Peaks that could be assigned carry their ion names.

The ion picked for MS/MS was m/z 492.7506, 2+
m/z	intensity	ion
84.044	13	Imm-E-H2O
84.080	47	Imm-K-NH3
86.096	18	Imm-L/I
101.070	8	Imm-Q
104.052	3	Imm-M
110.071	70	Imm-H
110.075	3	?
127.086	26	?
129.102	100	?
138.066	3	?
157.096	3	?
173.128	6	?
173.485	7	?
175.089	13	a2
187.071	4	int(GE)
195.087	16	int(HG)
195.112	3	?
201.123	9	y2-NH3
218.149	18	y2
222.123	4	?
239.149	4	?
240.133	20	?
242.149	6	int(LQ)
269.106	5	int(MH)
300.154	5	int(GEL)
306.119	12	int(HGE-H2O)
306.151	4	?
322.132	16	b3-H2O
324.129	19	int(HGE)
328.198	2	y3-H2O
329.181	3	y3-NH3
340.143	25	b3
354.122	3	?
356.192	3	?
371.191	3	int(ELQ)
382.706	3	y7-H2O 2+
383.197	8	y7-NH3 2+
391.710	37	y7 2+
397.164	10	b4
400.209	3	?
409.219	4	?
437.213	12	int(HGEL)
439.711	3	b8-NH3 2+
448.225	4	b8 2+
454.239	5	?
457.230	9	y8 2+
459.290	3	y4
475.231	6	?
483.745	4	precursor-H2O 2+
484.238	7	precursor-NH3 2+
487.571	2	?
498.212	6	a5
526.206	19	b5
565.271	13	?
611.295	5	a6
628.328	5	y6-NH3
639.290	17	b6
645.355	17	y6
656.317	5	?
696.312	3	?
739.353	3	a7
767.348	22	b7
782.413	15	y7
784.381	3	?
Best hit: AMHGELQKA
Confidence: 99%
Modifications: none; Share of listed intensity explained: 70%; Bonds covered: 8 of 8; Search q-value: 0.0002; Source protein: DNA-dependent protein kinase catalytic subunit (PRKDC, P78527)

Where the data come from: The sample derives from Homo sapiens. Recorded for this sample: run type: fraction series; strain: SK-N-MC expressing HLA-A*02:01; material: cells; health: Ewing sarcoma; treatment: interferon gamma; dose: 100 IU/mL; time: 24 h; extract: HLA class I peptides (bb7.2 immunoprecipitation); fraction: 9. The peptides under study were measured in the absence of a protease digestion step. Instrument and fragmentation method: Orbitrap Fusion, HCD.